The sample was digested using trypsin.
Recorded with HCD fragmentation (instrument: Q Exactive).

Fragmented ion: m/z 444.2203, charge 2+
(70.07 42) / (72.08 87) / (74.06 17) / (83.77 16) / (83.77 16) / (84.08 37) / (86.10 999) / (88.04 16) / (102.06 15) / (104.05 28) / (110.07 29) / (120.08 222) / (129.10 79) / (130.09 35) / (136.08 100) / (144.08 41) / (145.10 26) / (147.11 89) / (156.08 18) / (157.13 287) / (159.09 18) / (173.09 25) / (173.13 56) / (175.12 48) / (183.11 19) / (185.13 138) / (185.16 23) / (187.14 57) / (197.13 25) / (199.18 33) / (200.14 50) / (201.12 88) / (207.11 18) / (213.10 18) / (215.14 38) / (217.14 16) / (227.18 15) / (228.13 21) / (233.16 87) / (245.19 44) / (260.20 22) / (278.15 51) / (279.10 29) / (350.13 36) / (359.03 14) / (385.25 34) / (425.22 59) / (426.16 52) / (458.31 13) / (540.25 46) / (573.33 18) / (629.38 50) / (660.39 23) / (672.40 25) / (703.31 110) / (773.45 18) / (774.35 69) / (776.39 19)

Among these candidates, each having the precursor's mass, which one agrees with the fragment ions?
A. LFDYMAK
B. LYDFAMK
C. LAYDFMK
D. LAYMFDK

C
Matched b and y ions by option: 2 for A, 3 for B, 7 for C and 5 for D.

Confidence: almost certain
Assignments: 147.11 = y1 | 278.15 = y2 | 425.22 = y3 | 540.25 = y4 | 703.31 = y5 | 774.35 = y6 | 185.13 = b2 | 129.10 = y1-H2O | 130.09 = y1-NH3 | 157.13 = a2 | 279.10 = int YD | 350.13 = int AYD | 426.16 = int YDF | 84.08 = Imm-K-NH3 | 86.10 = Imm-L/I | 88.04 = Imm-D | 104.05 = Imm-M | 120.08 = Imm-F | 136.08 = Imm-Y
Apparently also in the isolation window: LTVDAVLR, 2+, precursor 443.77. Ions: 175.12 = y1 | 215.14 = b2 | 458.31 = y4 | 573.33 = y5 | 672.40 = y6 | 773.45 = y7